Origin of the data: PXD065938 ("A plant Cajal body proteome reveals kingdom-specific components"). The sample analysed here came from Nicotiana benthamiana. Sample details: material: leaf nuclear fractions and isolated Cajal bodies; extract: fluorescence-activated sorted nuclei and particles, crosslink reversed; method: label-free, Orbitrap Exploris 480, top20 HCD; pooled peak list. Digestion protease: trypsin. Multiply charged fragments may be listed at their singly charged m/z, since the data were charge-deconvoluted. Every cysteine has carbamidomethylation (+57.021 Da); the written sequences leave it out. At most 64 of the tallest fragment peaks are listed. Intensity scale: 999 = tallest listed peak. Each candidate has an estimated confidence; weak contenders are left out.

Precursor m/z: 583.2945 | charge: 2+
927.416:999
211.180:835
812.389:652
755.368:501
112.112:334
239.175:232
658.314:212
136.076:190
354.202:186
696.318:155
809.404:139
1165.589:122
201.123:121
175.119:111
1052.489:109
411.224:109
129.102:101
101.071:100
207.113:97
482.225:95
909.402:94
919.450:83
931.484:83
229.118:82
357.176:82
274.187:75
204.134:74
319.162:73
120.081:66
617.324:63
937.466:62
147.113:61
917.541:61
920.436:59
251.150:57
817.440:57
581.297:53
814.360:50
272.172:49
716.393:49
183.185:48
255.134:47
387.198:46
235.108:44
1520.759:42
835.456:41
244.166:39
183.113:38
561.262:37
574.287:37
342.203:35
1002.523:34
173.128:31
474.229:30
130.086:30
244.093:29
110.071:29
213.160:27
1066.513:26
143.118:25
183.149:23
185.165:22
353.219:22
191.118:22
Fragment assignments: 175.12 (y1 +R); 387.20 (y3 +PD); 474.23 (y4 +S); 561.26 (y5 +S); 658.31 (y6 +P); 755.37 (y7 +P); 812.39 (y8 +G); 927.42 (y9 +D); 239.18 (b2 +[Delta:H(2)C(2)]-VL); 354.20 (b3 +D); 411.22 (b4 +G); 909.40 (y9-H2O); 211.18 (a2); 574.29 (p-H2O(2+)); 1165.59 (p); 201.12 (LD-CO internal); 229.12 (LD internal)
Call: [Delta:H(2)C(2)]-VLDGPPSSPDR (toss-up)
Neutral mass: 1164.574 Da